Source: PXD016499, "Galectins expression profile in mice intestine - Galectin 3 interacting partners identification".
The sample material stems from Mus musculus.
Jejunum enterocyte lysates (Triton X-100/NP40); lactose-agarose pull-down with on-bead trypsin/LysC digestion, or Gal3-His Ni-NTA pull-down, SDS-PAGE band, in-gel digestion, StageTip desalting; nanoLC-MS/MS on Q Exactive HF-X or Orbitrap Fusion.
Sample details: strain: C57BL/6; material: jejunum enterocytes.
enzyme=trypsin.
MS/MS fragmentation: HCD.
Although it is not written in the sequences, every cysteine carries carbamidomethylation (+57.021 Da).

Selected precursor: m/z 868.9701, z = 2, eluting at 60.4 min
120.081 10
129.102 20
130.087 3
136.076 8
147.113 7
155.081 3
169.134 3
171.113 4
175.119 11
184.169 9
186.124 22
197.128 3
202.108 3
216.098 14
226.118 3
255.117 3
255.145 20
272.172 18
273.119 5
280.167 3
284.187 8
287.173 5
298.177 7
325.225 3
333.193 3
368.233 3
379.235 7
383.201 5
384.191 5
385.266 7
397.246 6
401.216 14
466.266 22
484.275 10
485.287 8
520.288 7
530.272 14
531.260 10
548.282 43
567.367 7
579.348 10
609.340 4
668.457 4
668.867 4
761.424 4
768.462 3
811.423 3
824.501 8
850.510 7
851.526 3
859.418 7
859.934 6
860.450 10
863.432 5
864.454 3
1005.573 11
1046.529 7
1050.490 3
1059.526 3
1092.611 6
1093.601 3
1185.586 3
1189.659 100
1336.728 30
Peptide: NTGKFPSPVTVYASIR
Estimated confidence: high, 99%
Molecular formula: C79H125N21O23; Intensity explained: 60%; Bond coverage: 8 of 15; Neutral mass: 1735.926 Da; Stretches of unproven order: N1-T2, P8-V11, Y12-I15
Marked peaks:
| m/z | ion |
|---|---|
| 1189.66 | y11 |
| 548.28 | b5 |
| 1336.73 | y12 |
| 186.12 | internal GK |
| 530.27 | b5-H2O |
| 216.10 | b2 |
| 401.22 | b4 |
| 1005.57 | y9 |
| 175.12 | y1 |
| 531.26 | b5-NH3 |
| 860.45 | parent-NH3++ |
| 120.08 | F immonium |
| 136.08 | Y immonium |
| 520.29 | a5 |
| 298.18 | internal PVT |
| 397.25 | internal PVTV |
| 1092.61 | y10 |
| 384.19 | b4-NH3 |
| 383.20 | b4-H2O |
| 273.12 | b3 |
| 287.17 | internal TGK |
| 668.87 | y12++ |
| 761.42 | y14++ |
| 609.34 | y5 |
| 169.13 | internal PV-CO |
| 280.17 | internal PVT-H2O |
| 333.19 | internal GKF |
| 197.13 | internal PV |